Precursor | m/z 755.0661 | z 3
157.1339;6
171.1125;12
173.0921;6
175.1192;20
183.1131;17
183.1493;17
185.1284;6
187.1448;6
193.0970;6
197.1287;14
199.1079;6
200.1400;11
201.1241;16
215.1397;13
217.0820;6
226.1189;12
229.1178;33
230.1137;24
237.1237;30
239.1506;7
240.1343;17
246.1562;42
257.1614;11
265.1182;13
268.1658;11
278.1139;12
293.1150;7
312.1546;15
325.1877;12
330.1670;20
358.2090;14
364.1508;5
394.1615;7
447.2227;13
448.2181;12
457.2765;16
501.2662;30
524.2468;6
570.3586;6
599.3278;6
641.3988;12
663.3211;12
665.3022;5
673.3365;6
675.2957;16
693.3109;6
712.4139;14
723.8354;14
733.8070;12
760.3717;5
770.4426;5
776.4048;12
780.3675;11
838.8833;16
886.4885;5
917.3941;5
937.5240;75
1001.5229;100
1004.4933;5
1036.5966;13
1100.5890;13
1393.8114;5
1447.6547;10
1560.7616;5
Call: LDTYEALTQKVPQLNQM[+15.9949]VR
Conf.: strong
Runners-up: n/a
Chemical formula: C98H163N27O32S | Matched intensity: 51% | Protein match: Transferrin receptor protein 1 (Tfrc, Q62351) | Residues: 573-591 | Measured neutral mass: 2262.176 Da | Order not fixed by the main ion series: L1-D2, Y4-A6, L7-K10, P12-Q13, N15-V18
Matched peaks:
157.1339;6 <?>
171.1125;12 <?>
173.0921;6 <?>
175.1192;20 <y1>
183.1131;17 <?>
183.1493;17 <?>
185.1284;6 <?>
187.1448;6 <?>
193.0970;6 <?>
197.1287;14 <?>
199.1079;6 <?>
200.1400;11 <?>
201.1241;16 <a2>
215.1397;13 <?>
217.0820;6 <?>
226.1189;12 <?>
229.1178;33 <b2>
230.1137;24 <?>
237.1237;30 <?>
239.1506;7 <?>
240.1343;17 <?>
246.1562;42 <?>
257.1614;11 <y2-NH3>
265.1182;13 <?>
268.1658;11 <?>
278.1139;12 <?>
293.1150;7 <?>
312.1546;15 <b3-H2O>
325.1877;12 <int VPQ>
330.1670;20 <b3>
358.2090;14 <int TQK>
364.1508;5 <int YEA>
394.1615;7 <int TYE>
447.2227;13 <?>
448.2181;12 <?>
457.2765;16 <int TQKV>
501.2662;30 <y8++>
524.2468;6 <?>
570.3586;6 <?>
599.3278;6 <y5-CH4SO>
641.3988;12 <?>
663.3211;12 <y5>
665.3022;5 <?>
673.3365;6 <?>
675.2957;16 <b6-H2O>
693.3109;6 <b6>
712.4139;14 <y6-CH4SO>
723.8354;14 <?>
733.8070;12 <?>
760.3717;5 <?>
770.4426;5 <?>
776.4048;12 <y6>
780.3675;11 <?>
838.8833;16 <?>
886.4885;5 <?>
917.3941;5 <?>
937.5240;75 <y8-CH4SO>
1001.5229;100 <y8>
1004.4933;5 <?>
1036.5966;13 <y9-CH4SO>
1100.5890;13 <y9>
1393.8114;5 <?>
1447.6547;10 <?>
1560.7616;5 <?>

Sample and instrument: Source species: Mus musculus. The study asks how glucose availability shapes the cargo of extracellular vesicles released by gastric cancer cells. GAN-KP mouse gastric cancer cells were cultured in normal glucose, high glucose or long-term high glucose (a model of chronic diabetes), and EVs from the conditioned media were profiled by proteomics and transcriptomics. The sample: strain: GAN-KP gastric cancer cells; material: extracellular vesicles from conditioned medium. Protease for the digest: trypsin. The instrument in this experiment was Q Exactive.